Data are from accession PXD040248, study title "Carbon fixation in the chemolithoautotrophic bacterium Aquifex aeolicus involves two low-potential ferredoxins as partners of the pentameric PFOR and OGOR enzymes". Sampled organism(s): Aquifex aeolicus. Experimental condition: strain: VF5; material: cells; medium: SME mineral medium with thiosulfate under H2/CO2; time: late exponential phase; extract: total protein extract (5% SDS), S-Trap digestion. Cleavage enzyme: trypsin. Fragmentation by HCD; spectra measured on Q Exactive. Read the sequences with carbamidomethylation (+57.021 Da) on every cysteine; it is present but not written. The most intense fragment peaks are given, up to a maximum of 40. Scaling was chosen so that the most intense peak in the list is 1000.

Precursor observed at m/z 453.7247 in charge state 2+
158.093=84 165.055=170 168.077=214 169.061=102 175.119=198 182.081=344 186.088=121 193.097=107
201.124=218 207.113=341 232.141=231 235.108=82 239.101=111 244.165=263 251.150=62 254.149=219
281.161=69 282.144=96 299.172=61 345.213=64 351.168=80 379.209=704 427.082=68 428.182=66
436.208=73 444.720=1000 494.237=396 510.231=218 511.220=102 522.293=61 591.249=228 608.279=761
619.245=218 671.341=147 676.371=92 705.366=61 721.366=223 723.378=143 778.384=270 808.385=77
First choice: QGINDFGR - near certain, 99%
Mods: none; Calculated monoisotopic mass: 905.4355 Da; Mass error: -0.8 ppm; Explained intensity: 62%; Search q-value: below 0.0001; Protein's organism: Aquifex aeolicus; Residues whose order the peaks leave open: none
Fragment ions:
444.720: precursor-H2O^2
608.279: y5
379.209: y3
494.237: y4
778.384: y7
232.141: y2
591.249: y5-NH3
721.366: y6
510.231: b5-H2O
168.077: b2-H2O
175.119: y1
186.088: b2
169.061: b2-NH3
511.220: b5-NH3
282.144: b3-NH3
158.093: a2
281.161: b3-H2O
299.172: b3